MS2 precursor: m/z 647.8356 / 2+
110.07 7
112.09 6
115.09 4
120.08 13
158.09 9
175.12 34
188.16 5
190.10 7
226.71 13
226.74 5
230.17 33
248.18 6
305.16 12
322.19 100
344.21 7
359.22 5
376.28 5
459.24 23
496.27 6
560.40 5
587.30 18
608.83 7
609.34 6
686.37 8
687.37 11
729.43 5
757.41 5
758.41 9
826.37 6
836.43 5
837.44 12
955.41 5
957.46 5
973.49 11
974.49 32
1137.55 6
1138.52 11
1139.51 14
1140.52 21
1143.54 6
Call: [+229.1629]-NDQVATDFR - 90%
Theoretical neutral mass: 1293.6516 Da
Mass error: +3.9 ppm
Explained intensity: 54%
What each peak is: 175.12 (y1) | 322.19 (y2) | 836.43 (y7) | 344.21 (b1) | 459.24 (b2) | 587.30 (b3) | 686.37 (b4) | 757.41 (b5) | 973.49 (b7) | 158.09 (y1-NH3) | 112.09 (Imm-R-NH3) | 120.08 (Imm-F) | 230.17 (tag ion)

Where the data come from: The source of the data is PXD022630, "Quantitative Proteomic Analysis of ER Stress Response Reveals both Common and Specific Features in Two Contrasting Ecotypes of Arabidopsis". Taxonomy: Arabidopsis thaliana. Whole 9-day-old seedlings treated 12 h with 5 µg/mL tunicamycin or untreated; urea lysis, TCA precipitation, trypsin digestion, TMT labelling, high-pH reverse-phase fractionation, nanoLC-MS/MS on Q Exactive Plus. The sample: material: whole seedlings. The digest was prepared with trypsin. Fragmentation used: HCD.